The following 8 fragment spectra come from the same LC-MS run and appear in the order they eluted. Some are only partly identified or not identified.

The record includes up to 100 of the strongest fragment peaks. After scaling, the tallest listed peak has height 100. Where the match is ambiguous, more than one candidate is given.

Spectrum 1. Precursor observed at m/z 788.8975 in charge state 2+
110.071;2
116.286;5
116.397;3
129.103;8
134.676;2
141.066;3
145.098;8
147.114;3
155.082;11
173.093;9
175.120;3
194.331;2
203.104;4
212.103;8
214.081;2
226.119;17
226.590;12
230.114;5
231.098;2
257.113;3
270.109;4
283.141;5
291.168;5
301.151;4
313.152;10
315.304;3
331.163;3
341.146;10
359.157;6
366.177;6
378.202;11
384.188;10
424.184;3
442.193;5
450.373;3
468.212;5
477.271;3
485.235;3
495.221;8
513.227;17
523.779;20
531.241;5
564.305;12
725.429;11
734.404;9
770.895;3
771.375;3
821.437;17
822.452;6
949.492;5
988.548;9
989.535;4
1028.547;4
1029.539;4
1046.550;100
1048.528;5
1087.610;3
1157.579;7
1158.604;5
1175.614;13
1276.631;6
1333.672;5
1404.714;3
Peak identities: y_1 +K (147.11), y_3 +GS (291.17), y_4 +S (378.20), y_5 +V (477.27), y_6 +S (564.31), y_8 +GL (734.40), y_9 +S (821.44), y_10 +Q (949.49), y_11 +P (1046.55), y_11++ (523.78), y_12 +E (1175.61), y_13 +T (1276.63), y_14 +G (1333.67), y_15 +A (1404.71), b_2 +AT (173.09), b_4 +AG (301.15), b_6 +TE (531.24), y_1-H2O (129.10), y_11-H2O (1028.55), y_11-NH3 (1029.54), y_12-H2O (1157.58), b_2-H2O (155.08), b_3-H2O (226.12), b_4-H2O (283.14), b_5-H2O (384.19), b_6-H2O (513.23), a_2 (145.10), int. TE-CO (203.10), int. TAG-H2O (212.10), int. TAG (230.11), int. TE (231.10), int. PQS (313.15), int. TAGT (331.16), int. AGTE (359.16), int. EPQS (442.19)
Putative peptide: ATAGTEPQSGLSVSGSK
Assignment confidence: 0.99
Backbone bonds with an ion: 13 of 16

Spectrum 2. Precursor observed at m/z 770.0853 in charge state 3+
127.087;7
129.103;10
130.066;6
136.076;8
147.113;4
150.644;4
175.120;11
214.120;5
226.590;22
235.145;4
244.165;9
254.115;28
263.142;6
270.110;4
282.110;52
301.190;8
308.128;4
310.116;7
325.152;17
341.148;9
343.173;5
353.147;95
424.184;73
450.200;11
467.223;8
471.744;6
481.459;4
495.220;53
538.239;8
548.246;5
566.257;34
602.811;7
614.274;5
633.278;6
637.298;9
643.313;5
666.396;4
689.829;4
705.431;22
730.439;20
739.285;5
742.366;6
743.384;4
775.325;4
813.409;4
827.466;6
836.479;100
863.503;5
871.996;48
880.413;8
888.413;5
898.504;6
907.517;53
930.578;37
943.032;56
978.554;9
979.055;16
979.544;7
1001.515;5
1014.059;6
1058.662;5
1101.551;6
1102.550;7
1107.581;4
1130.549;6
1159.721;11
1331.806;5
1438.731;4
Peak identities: y_1 +K (147.11), y_2 +P (244.17), y_3 +G (301.19), y_7 (705.43), y_9 +PK (930.58), y_10 +K (1058.66), y_11 +T (1159.72), y_13 +TA (1331.81), y_13++ (666.40), y_15++ +GA (730.44), y_17++ +PD (836.48), y_18++ +A (872.00), y_19++ +A (907.52), y_20++ +A (943.03), y_21++ +A (978.55), y_22++ +A (1014.06), b_3 +D[Dehydrated]SP (282.11), b_4 +A (353.15), b_5 +A (424.18), b_6 +A (495.22), b_7 +A (566.26), b_8 +A (637.30), b_16++ (689.83), y_1-H2O (129.10), y_17-H2O++ (827.47), y_19-H2O++ (898.50), b_7-H2O (548.25), a_3 (254.12), a_4 (325.15), a_6 (467.22), int. AAA (214.12), int. PDG (270.11), int. APDG (341.15), y_21++ isotope (979.06)
Putative peptide: D[Dehydrated]SPAAAAAPDGATATKPKPPPIGPK
Assignment confidence: 0.65
Other candidates: DS[Dehydrated]PAAAAAPDGATATKPKPPPIGPK [0.20]

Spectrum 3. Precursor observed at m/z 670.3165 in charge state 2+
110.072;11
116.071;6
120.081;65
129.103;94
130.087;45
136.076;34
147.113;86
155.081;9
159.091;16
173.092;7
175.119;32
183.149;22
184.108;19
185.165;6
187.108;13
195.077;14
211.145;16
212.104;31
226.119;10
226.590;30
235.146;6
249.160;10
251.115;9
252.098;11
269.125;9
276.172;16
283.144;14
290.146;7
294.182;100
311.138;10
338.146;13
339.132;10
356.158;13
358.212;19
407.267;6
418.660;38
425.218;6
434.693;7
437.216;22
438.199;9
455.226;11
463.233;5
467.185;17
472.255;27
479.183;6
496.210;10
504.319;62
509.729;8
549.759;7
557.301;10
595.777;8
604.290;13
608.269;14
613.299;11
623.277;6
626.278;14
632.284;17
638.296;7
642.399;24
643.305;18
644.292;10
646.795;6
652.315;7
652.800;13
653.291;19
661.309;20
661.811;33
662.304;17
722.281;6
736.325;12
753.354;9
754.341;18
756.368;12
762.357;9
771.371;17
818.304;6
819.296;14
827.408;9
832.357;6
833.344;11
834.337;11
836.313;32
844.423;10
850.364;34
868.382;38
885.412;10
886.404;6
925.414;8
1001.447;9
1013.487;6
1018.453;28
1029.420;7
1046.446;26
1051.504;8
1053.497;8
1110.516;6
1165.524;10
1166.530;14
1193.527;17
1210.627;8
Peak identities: y_1 +K (147.11), y_2 +F (294.18), y_3 +I (407.27), y_4 +P (504.32), y_5 +D[Cation:Al] (643.31), y_6 +Q (771.37), y_7 +N (885.41), y_11++ (613.30), b_2 +NP (212.10), b_3 +G (269.13), b_4 +S (356.16), b_5 +V (455.23), b_8 +NQD[Cation:Al] (836.31), b_10 +PI (1046.45), b_11 +F (1193.53), y_1-H2O (129.10), y_1-NH3 (130.09), y_2-H2O (276.17), y_5-NH3 (626.28), y_6-H2O (753.35), y_6-NH3 (754.34), y_7-NH3 (868.38), y_7-NH3++ (434.69), y_9-H2O (1053.50), y_10-H2O (1110.52), y_11-H2O++ (604.29), b_2-NH3 (195.08), b_3-H2O (251.12), b_3-NH3 (252.10), b_4-H2O (338.15), b_4-NH3 (339.13), b_5-H2O (437.22), b_5-NH3 (438.20), b_8-H2O (818.30), b_8-NH3 (819.30), b_10-NH3 (1029.42), a_2 (184.11), a_10 (1018.45), a_11 (1165.52), precursor-H2O++ (661.31), precursor-NH3++ (661.81), int. PG (155.08), int. PI-CO (183.15), int. SV (187.11), int. PI (211.15), int. PIF (358.21), imm(F) (120.08), a_11 isotope (1166.53)
Putative peptide: NPGSVNQDPIFK and an aluminium ion in place of three protons (+23.958 Da), position not fixed by the fragments
Assignment confidence: 0.90

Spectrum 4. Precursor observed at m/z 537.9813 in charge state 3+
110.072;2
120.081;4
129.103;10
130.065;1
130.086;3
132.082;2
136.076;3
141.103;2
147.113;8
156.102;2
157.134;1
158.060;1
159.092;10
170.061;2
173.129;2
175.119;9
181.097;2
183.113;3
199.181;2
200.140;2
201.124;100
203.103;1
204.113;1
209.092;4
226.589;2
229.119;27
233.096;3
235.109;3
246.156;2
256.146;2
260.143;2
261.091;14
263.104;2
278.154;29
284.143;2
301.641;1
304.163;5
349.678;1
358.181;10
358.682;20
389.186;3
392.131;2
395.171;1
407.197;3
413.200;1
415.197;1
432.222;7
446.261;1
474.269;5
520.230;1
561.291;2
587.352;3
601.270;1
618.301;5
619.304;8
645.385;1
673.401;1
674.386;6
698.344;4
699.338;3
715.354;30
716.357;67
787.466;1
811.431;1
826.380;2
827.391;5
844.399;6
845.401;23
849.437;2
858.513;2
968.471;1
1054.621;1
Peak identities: y_1 +R (175.12), y_2 +A (246.16), y_4 +VQ[Deamidated] (474.27), y_5 +I (587.35), y_6 +S (674.39), y_7 +L (787.47), y_8 +A (858.51), y_10 +PV (1054.62), imm(W) (159.09)
Putative peptide: WKDKPVALSIVQ[Deamidated]AR
Assignment confidence: 0.90
Backbone bonds with an ion: 8 of 13

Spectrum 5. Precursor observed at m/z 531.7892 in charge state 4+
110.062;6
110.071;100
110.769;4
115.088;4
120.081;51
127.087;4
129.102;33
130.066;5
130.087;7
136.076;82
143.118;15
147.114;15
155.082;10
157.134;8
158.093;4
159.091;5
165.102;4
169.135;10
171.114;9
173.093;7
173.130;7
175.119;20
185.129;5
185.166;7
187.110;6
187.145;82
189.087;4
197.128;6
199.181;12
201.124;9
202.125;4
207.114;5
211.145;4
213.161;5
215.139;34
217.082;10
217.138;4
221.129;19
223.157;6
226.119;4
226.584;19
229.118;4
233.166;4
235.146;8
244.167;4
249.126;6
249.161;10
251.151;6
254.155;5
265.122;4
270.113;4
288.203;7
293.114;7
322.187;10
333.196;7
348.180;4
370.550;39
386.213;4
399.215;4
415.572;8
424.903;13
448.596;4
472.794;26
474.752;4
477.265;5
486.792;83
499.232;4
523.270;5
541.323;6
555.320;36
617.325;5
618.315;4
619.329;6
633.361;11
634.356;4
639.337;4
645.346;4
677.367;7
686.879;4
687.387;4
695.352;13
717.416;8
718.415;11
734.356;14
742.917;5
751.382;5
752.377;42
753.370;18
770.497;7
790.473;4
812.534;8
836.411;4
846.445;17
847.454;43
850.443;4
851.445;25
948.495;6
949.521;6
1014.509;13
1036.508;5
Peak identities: y_1 +R (175.12), y_2 +F (322.19), y_3++ +E (226.12), y_5 +PF (695.35), y_5++ (348.18), y_6 +G (752.38), y_7 +V (851.45), y_8 +Y (1014.51), b_6++ (333.20), b_9++ +PPL (486.79), b_10++ +H (555.32), b_10+++ (370.55), b_11+++ +Y (424.90), y_1-NH3 (158.09), y_6-H2O (734.36), int. GP-CO (127.09), int. GP (155.08), int. PL (211.15), int. LH-CO (223.16), int. LH (251.15), imm(H) (110.07), imm(F) (120.08), imm(Y) (136.08)
Putative peptide: RRPPTGPPLHYVGPFEFR picked at isotope +1
Assignment confidence: 0.99
Backbone bonds with an ion: 9 of 17

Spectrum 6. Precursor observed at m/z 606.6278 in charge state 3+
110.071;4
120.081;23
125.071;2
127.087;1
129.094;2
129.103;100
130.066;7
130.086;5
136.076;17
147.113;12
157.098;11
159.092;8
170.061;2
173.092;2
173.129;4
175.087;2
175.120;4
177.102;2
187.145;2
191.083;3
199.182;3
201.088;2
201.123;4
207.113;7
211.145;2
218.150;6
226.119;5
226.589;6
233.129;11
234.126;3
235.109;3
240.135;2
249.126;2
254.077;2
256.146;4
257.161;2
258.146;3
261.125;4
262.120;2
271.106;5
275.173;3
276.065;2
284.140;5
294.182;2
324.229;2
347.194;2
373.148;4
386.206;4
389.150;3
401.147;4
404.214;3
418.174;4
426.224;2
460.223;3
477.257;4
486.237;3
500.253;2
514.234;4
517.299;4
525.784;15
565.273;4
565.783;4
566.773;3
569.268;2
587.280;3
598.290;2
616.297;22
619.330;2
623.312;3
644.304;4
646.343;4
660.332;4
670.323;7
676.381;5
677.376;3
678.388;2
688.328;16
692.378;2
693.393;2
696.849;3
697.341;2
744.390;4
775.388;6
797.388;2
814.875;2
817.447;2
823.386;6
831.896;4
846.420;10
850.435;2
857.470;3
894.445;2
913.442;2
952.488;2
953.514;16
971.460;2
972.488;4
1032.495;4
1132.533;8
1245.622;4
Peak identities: y_1 +K (147.11), y_2 +Q (275.17), y_3 +E (404.21), y_4 +I (517.30), y_5 +E (646.34), y_6 +E (775.39), y_7 +A (846.42), y_8 +W (1032.50), y_9++ +P (565.27), b_4 (500.25), b_5 +S (587.28), b_6 +T (688.33), b_8 +PW (971.46), b_8++ (486.24), y_1-H2O (129.10), y_1-NH3 (130.09), y_2-H2O (257.16), y_2-NH3 (258.15), y_3-H2O (386.21), b_5-H2O (569.27), b_6-H2O (670.32), a_6 (660.33), imm(W) (159.09)
Putative peptide: DRDLSTPWAEEIEQK picked at isotope +1
Assignment confidence: 0.99
Backbone bonds with an ion: 11 of 14

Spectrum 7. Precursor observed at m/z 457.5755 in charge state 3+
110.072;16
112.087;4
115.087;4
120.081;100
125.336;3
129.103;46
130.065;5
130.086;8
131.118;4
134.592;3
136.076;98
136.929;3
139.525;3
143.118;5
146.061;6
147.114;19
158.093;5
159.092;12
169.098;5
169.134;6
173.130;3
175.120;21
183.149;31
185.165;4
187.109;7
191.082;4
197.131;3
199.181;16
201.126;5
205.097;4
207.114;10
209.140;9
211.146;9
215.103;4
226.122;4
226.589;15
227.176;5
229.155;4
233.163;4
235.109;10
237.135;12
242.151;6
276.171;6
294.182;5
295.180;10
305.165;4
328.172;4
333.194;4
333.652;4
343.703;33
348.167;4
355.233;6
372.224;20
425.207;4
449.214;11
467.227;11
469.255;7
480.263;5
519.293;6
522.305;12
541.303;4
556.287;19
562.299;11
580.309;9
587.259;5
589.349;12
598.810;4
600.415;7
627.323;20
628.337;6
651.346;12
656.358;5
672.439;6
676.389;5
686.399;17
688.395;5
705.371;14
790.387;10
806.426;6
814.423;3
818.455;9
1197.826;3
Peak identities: y_1 +R (175.12), y_3 +FF (469.26), y_4 +S (556.29), y_5 +A (627.32), y_6 +Y (790.39), b_2 +HV (237.14), b_4 +ET (467.23), b_5 +I (580.31), b_7 +YA (814.42), y_1-NH3 (158.09), y_2-NH3 (305.17), b_3-H2O (348.17), b_4-H2O (449.21), b_5-H2O (562.30), a_2 (209.14), int. YA-CO (207.11), int. YA (235.11), imm(H) (110.07), imm(R-NH3) (112.09), imm(F) (120.08), imm(Y) (136.08)
Putative peptide: HVETIYASFFR picked at isotope +1
Assignment confidence: 0.90
Backbone bonds with an ion: 7 of 10

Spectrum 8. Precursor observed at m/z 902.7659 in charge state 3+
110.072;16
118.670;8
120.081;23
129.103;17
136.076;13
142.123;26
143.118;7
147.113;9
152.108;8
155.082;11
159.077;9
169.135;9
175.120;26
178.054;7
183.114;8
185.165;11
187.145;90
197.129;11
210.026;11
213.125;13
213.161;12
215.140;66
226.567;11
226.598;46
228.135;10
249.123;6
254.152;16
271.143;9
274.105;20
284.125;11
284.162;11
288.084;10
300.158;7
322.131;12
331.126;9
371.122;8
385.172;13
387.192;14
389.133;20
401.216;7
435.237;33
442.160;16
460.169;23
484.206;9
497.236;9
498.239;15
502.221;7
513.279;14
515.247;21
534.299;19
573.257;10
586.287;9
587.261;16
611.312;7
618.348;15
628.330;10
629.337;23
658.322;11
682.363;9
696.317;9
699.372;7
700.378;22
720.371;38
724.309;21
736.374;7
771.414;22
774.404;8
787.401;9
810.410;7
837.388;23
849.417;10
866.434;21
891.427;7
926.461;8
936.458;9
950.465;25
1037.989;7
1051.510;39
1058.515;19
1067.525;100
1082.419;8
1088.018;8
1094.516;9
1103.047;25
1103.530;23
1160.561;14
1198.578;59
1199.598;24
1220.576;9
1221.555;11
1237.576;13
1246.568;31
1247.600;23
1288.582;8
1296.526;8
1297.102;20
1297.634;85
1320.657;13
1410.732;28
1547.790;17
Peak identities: y_1 +R (175.12), y_3 +PY (435.24), y_4 +V (534.30), y_6 +GE (720.37), y_7 +E (849.42), y_8 +T (950.47), y_9 +T (1051.51), y_10 +F (1198.58), y_11 +V (1297.63), y_12 +I (1410.73), y_13 +H (1547.79), y_13++ (774.40), y_18++ (1067.53), y_19++ +A (1103.05), y_20++ +D (1160.56), y_22++ +GD (1246.57), y_23++ +T (1297.10), b_2 +IT (215.14), b_4 +GD (387.19), b_5 +D (502.22), b_6 +A (573.26), b_12 (1296.53), y_14-H2O++ (866.43), y_18-H2O++ (1058.52), y_19-NH3++ (1094.52), y_22-H2O++ (1237.58), y_23-NH3++ (1288.58), b_2-H2O (197.13), b_3-H2O (254.15), b_5-H2O (484.21), b_13-H2O++ (696.32), a_2 (187.15), int. PG (155.08), int. TG (159.08), int. IV-CO (185.17), int. IV (213.16), int. FT (249.12), int. TGD (274.11), int. DAP (284.13), int. GDD (288.08), int. PGET (385.17), int. TGDD (389.13), int. PGETW[Oxidation]H (724.31), imm(H) (110.07), imm(F) (120.08), imm(Y) (136.08)
Putative peptide: ITGDDAPGETW[Oxidation]HIVFTTEGEVPYR
Assignment confidence: 0.35
Other candidates: ITGDDAP[Oxidation]GETWHIVFTTEGEVPYR [0.35]

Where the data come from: Sample origin: Arabidopsis thaliana. Thylakoid proteins reduced (TCEP), alkylated (iodoacetamide), trypsin in-solution digest, C18 desalting; nano-LC (Ultimate 3000, PepMap C18) on Orbitrap Exploris 240 with a long acetonitrile gradient; 15N metabolic labelling for turnover. Sample details: strain: Col-0; genotype: wild type; treatment: 15N metabolic labelling. The proteins were cleaved with trypsin. The measurements used Orbitrap Exploris 240 as the mass spectrometer and HCD for fragmentation.